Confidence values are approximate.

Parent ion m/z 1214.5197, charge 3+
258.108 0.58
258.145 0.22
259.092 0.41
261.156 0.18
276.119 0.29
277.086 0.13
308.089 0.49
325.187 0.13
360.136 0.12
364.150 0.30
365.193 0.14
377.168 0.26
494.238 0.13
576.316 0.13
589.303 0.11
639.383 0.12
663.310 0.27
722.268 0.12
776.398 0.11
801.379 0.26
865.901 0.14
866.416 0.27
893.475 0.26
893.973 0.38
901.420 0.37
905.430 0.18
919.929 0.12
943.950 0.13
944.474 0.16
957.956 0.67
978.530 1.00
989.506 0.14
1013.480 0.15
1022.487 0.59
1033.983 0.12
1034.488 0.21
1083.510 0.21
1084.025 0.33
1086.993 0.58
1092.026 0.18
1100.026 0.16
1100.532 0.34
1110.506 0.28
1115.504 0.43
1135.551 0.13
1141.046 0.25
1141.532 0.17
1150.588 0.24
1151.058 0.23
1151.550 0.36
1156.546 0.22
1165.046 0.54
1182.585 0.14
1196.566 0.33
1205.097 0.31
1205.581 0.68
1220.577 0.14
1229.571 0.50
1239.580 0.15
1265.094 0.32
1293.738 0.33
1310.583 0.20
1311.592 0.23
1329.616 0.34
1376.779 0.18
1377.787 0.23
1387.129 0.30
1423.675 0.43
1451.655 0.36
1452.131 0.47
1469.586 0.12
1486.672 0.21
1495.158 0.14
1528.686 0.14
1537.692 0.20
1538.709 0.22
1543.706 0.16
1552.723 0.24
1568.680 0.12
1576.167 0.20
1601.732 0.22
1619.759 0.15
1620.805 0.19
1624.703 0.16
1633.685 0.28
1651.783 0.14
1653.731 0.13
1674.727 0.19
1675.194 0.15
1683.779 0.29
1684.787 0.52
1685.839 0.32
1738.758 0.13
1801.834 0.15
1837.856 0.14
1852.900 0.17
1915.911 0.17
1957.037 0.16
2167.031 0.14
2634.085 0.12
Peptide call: AYEKPPERKEEEDEALEEGVEAEDESM(+15.99)ETQE (prob. 0.99)
Molecular formula: C149H229N37O67S
Monoisotopic mass: 3640.5370 Da
Mass error: +0.1 ppm
Matched intensity: 38%
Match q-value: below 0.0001
Protein: Interleukin enhancer-binding factor 2 homolog (ilf2, Q6NZ06)
Location: 357-387
Measured neutral mass: 3640.537 Da
Residues the ladder does not order: A1-E3, K4-P5, P6-D13, Q30-E31
Ions assigned: 276.119 -> y2, 377.168 -> y3, 1469.586 -> y13, 364.150 -> b3, 589.303 -> b5, 1601.732 -> b13, 801.379 -> b13²⁺, 865.901 -> b14²⁺, 1801.834 -> b15, 901.420 -> b15²⁺, 957.956 -> b16²⁺, 1022.487 -> b17²⁺, 1086.993 -> b18²⁺, 1115.504 -> b19²⁺, 1165.046 -> b20²⁺, 1229.571 -> b21²⁺, 1265.094 -> b22²⁺, 1329.616 -> b23²⁺, 1387.129 -> b24²⁺, 1451.655 -> b25²⁺, 1495.158 -> b26²⁺, 1568.680 -> b27²⁺, 258.108 -> y2-H2O, 259.092 -> y2-NH3, 360.136 -> y3-NH3, 722.268 -> y6-H2O, 1013.480 -> b17-H2O²⁺, 1156.546 -> b20-NH3²⁺, 1220.577 -> b21-H2O²⁺, 1486.672 -> b26-NH3²⁺, 1624.703 -> b28-NH3²⁺, 1674.727 -> b29-H2O²⁺, 1675.194 -> b29-NH3²⁺, 1738.758 -> b30-H2O²⁺

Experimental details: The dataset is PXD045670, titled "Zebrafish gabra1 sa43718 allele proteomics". The sample comes from Danio rerio. Sample conditions: material: whole brain homogenate. Proteolytic enzyme: trypsin. Which instrument? Q Exactive.